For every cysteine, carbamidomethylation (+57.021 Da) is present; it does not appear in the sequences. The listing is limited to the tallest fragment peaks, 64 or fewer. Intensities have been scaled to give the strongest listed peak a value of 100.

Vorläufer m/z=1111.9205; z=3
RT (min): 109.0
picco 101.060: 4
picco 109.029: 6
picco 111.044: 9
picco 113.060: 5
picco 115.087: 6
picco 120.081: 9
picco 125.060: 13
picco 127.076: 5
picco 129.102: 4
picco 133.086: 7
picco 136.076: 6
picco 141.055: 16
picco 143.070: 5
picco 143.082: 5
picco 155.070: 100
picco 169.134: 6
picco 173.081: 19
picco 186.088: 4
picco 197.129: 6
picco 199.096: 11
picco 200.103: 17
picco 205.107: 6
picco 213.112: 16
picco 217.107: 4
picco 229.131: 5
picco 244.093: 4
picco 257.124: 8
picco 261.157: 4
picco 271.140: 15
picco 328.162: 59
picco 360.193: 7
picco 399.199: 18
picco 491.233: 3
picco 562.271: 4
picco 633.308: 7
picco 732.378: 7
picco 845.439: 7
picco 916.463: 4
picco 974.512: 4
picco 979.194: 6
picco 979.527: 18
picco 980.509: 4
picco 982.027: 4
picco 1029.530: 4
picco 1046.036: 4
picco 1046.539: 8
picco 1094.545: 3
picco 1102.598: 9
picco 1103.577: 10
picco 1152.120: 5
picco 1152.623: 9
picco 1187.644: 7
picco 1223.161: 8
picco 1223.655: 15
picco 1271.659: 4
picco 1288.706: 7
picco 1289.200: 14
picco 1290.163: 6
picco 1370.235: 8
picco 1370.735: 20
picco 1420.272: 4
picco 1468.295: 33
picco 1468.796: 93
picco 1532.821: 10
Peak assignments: {"y2 +NK": 261.157, "y8": 845.439, "y9 +A": 916.463, "y10 +L": 1029.530, "y12 +LE": 1271.659, "y19++": 1046.036, "y20++ +L": 1102.598, "y21++ +V": 1152.120, "y22++ +A": 1187.644, "y23++ +A": 1223.161, "b1 +(+43.01)-V": 143.082, "b2 +G": 200.103, "b3 +A": 271.140, "b4 +G": 328.162, "b5 +A": 399.199, "y1-H2O": 129.102, "a1": 115.087, "int(GAG)": 186.088, "int(NAA)": 257.124, "int(PVY)": 360.193, "int(PVYM)": 491.233, "int(PVYMA)": 562.271, "int(PVYMAA)": 633.308, "imm(Y)": 136.076, "y19++ M+1": 1046.539, "y21++ M+1": 1152.623, "y23++ M+1": 1223.655}
Proposed sequence: (+43.01)-VGAGAPVYMAAVLEYLTAEILELAGNAARDNK
P(correct): 40%
Runners-up: -

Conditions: Sample source (organism): Homo sapiens. Recorded for this sample: genotype: CPE knockout. For digestion, trypsin was used. Data acquired on Orbitrap Exploris 480.